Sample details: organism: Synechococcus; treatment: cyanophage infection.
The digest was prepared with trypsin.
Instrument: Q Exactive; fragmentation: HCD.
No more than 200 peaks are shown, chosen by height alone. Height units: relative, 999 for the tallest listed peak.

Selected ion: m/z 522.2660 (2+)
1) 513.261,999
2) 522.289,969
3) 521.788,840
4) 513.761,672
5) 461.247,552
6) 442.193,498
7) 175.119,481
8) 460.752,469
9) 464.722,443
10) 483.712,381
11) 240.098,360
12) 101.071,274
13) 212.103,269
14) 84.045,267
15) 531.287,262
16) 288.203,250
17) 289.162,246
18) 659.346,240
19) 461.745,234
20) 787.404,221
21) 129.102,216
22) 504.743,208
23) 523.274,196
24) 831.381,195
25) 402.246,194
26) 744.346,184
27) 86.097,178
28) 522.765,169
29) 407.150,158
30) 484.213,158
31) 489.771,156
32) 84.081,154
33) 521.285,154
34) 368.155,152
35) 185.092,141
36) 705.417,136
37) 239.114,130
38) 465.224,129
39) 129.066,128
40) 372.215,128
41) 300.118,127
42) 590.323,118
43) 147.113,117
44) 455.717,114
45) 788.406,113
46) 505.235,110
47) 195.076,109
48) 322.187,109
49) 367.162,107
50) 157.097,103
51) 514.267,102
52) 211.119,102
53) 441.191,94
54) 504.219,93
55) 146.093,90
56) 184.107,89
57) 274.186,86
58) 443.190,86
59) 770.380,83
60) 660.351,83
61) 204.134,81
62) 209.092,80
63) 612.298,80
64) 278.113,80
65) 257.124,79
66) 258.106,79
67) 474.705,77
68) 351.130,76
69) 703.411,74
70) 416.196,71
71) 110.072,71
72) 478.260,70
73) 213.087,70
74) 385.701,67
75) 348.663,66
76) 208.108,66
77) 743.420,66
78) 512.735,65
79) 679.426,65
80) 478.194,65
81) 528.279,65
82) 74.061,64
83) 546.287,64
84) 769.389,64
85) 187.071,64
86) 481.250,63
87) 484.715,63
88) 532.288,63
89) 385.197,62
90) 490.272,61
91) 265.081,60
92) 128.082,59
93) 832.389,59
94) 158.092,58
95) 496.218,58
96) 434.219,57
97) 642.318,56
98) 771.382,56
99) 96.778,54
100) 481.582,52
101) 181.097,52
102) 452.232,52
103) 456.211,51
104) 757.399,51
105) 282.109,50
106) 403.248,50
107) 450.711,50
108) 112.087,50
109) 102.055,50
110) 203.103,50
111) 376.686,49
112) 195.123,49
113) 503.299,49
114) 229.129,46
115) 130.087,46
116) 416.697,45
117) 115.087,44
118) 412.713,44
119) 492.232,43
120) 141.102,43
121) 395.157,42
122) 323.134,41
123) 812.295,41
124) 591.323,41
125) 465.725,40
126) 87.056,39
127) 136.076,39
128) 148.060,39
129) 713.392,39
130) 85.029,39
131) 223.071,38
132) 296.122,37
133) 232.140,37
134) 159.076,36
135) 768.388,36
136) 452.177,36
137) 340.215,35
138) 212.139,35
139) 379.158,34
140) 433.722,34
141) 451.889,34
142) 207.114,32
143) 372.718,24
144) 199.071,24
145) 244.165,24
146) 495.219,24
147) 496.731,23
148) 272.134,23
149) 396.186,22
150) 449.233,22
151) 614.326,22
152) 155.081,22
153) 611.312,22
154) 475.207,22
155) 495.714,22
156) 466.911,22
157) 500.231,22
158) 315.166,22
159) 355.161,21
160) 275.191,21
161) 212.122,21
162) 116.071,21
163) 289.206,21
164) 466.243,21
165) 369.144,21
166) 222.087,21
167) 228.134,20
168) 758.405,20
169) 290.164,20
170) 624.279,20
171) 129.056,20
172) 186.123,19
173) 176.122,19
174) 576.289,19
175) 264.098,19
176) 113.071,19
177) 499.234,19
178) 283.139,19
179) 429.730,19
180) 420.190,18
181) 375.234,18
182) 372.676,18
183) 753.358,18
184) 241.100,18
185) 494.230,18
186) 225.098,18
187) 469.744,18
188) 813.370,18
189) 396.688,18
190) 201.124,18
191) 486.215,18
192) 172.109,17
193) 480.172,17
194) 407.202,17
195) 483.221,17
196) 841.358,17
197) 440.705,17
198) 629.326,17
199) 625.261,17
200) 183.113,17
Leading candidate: QQQQELNR, probability 99%
Formula: C41H70N16O16; Precursor error: +1.8 ppm; Matched intensity: 30%; Bond coverage: 6 of 7; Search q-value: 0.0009; Precursor neutral mass: 1042.517 Da
Identified fragments: 513.261 precursor-H2O²⁺; 513.761 precursor-H2O²⁺+i; 175.119 y1; 240.098 b2-NH3; 101.071 a1; 84.045 imm. E-H2O; 531.287 y4; 289.162 y2; 659.346 y5; 787.404 y6; 402.246 y3; 86.097 imm. L/I; 368.155 b3-NH3; 239.114 b2-H2O; 788.406 y6+i; 514.267 precursor-H2O²⁺+2i; 770.380 y6-NH3; 660.351 y5+i; 257.124 b2; 769.389 y6-H2O; 532.288 y4+i; 385.197 y6-H2O²⁺; 158.092 y1-NH3; 496.218 b4-NH3; 642.318 y5-NH3; 771.382 y6-NH3+i; 403.248 y3+i; 112.087 imm. R-NH3; 102.055 imm. E; 229.129 a2; 87.056 imm. N; 272.134 y2-NH3; 449.233 y7-H2O²⁺; 290.164 y2+i; 624.279 b5-H2O; 176.122 y1+i; 241.100 b2-NH3+i; 625.261 b5-NH3